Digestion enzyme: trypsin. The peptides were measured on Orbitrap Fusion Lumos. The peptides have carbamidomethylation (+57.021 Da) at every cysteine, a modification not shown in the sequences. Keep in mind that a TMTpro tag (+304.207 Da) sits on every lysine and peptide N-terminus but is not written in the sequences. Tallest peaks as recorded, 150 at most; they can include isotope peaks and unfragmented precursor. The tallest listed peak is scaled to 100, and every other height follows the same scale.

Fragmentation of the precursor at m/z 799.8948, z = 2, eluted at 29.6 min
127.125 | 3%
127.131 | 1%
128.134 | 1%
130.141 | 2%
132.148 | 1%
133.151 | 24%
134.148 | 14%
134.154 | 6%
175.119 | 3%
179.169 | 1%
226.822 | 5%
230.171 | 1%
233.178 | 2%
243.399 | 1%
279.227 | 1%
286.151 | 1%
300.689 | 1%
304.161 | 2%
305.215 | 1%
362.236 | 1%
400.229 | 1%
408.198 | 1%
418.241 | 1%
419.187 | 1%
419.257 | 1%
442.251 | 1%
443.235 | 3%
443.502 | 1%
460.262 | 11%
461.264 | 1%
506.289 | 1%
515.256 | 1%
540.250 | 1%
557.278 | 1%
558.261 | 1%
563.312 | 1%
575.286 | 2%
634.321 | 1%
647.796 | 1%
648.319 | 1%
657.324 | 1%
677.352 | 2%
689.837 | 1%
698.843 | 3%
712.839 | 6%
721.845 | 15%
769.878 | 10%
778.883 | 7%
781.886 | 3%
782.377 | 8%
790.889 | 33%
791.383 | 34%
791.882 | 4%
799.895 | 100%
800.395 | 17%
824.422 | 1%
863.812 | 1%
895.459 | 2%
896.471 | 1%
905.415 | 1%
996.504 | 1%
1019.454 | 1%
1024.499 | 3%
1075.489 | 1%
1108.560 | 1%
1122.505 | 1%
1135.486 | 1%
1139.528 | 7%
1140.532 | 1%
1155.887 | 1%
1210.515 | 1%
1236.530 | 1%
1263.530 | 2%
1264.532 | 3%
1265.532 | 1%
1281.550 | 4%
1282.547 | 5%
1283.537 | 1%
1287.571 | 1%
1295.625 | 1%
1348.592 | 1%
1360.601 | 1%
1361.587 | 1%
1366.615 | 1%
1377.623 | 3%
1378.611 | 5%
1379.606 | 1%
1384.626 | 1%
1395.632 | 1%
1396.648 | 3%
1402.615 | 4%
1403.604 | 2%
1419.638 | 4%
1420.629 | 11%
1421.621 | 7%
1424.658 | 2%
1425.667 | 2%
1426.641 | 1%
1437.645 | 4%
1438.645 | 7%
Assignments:
175.119  y1 +R
304.161  y2 +E
460.262  y3 +R
575.286  y4 +D
362.236  b1 +G
419.257  b2 +G
506.289  b3 +S
563.312  b4 +G
677.352  b5 +N
824.422  b6 +F
895.459  b7 +A
1024.499  b8 +E
1139.528  b9 +D
1295.625  b10 +R
648.319  b10++
1424.658  b11 +E
712.839  b11++
286.151  y2-H2O
442.251  y3-H2O
443.235  y3-NH3
557.278  y4-H2O
558.261  y4-NH3
905.415  y7-NH3
1019.454  y8-NH3
1075.489  y9-H2O
1122.505  b9-NH3
996.504  a8
790.889  precursor-H2O++
799.895  precursor++
305.215  cleaved tag
127.125  reporter
127.131  reporter
128.134  reporter
130.141  reporter
132.148  reporter
133.151  reporter
134.148  reporter
134.154  reporter
461.264  y3 13C
800.395  precursor++ 13C
896.471  b7 13C
1140.532  b9 13C
1425.667  b11 13C
ID: GGSGNFAEDRER
ID confidence: 0.99
Not ruled out: none close
PTMs: only the fixed ones | Formula: C59[13C]7H104N20[15N]2O24 | Calculated mass: 1597.7769 Da | Intensity explained: 60% | Cleavages seen: 11 of 11 | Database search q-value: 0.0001 | Precursor neutral mass: 1597.775 Da